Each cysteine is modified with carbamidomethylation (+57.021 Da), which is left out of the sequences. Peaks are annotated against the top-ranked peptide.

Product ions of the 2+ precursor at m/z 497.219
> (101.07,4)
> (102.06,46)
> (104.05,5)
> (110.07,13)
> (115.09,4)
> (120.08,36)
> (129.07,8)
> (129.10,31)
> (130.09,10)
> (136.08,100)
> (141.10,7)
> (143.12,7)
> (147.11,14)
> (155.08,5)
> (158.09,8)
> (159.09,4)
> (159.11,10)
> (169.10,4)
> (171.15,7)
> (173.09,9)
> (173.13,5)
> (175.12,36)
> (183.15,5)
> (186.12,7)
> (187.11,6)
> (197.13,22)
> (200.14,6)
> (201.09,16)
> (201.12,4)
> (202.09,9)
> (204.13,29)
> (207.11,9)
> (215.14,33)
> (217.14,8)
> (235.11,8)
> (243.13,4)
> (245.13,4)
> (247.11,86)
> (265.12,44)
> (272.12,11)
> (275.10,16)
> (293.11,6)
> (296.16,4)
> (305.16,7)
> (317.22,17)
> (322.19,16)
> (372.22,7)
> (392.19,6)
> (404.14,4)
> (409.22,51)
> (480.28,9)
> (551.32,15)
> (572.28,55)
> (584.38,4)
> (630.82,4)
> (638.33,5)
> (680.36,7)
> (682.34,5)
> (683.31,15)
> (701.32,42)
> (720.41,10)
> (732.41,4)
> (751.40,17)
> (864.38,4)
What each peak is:
102.06,a1
120.08,immonium F
136.08,immonium Y
158.09,y1-NH3
175.12,y1
207.11,SF-CO internal
235.11,SF internal
265.12,a2
275.10,b2-H2O
293.11,b2
305.16,y2-NH3
322.19,y2
392.19,y3-NH3
404.14,b3-H2O
409.22,y3
572.28,y4
683.31,y5-H2O
701.32,y5
864.38,y6
Proposed peptides:
- EYEYSFR | 99%
Mods: none | Elemental formula: C46H60N10O15 | Theoretical neutral mass: 992.4240 Da | Share of listed intensity explained: 50% | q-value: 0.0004 | Measured neutral mass: 992.423 Da | Order taken from the database: none
Apparently also in the isolation window: EIAEAYLGK (2+), giving y1 147.11, y2 204.13, b2 243.13, y3 317.22, y4 480.28, y5 551.32, y6 680.36, y7 751.40

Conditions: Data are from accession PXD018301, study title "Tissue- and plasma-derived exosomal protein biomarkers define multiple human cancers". The study's record names Homo sapiens and Mus musculus. The protein sample was treated with trypsin for digestion. The spectra were recorded with HCD fragmentation.